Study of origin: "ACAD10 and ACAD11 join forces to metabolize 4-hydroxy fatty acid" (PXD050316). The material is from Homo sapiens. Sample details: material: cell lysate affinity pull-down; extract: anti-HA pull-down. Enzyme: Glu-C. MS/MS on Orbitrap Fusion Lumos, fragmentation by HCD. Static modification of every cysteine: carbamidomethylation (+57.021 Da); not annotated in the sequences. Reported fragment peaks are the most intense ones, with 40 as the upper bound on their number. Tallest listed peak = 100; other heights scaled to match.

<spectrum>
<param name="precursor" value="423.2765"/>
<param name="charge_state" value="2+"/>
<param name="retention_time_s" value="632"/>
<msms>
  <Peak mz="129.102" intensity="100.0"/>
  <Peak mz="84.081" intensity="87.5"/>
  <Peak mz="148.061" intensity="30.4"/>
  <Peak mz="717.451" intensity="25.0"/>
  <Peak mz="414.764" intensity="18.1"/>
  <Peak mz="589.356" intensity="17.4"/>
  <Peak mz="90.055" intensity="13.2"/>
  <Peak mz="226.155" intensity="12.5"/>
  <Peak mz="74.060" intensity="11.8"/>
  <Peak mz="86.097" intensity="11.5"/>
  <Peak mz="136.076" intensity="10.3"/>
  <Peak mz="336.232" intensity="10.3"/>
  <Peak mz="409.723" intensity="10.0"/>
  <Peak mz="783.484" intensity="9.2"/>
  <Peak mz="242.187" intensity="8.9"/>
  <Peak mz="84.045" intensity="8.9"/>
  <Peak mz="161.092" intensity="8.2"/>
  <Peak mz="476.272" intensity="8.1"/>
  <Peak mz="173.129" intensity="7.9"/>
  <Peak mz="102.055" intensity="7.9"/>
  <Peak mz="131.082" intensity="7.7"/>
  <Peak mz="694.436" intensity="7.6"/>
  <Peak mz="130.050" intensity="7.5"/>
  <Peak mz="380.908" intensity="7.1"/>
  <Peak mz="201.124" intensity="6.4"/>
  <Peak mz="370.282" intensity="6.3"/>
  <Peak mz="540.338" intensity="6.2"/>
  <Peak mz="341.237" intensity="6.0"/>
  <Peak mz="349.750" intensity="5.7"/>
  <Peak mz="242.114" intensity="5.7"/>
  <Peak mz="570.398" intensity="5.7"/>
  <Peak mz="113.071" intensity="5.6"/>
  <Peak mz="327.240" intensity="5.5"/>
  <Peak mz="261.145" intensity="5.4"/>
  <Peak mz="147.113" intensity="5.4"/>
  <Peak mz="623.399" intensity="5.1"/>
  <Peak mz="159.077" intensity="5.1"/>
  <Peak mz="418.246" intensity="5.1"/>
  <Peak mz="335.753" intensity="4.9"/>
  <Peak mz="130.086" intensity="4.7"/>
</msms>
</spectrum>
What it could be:
- KKLKSLE [95%]
Molecular formula: C38H72N10O11
Error: +0.3 ppm
Bond coverage: 5 of 6
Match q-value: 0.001
Neutral mass: 844.538 Da
Residues whose order the peaks leave open: K4-S5
Assignments:
m/z 148.061: y1
m/z 261.145: y2
m/z 476.272: y4
m/z 589.356: y5
m/z 717.451: y6
m/z 370.282: b3
m/z 349.750: b6^2
m/z 130.050: y1-H2O
m/z 341.237: b6-NH3^2
m/z 414.764: precursor-NH3^2
m/z 84.045: imm(E-H2O)
m/z 84.081: imm(K-NH3)
m/z 86.097: imm(L/I)
m/z 102.055: imm(E)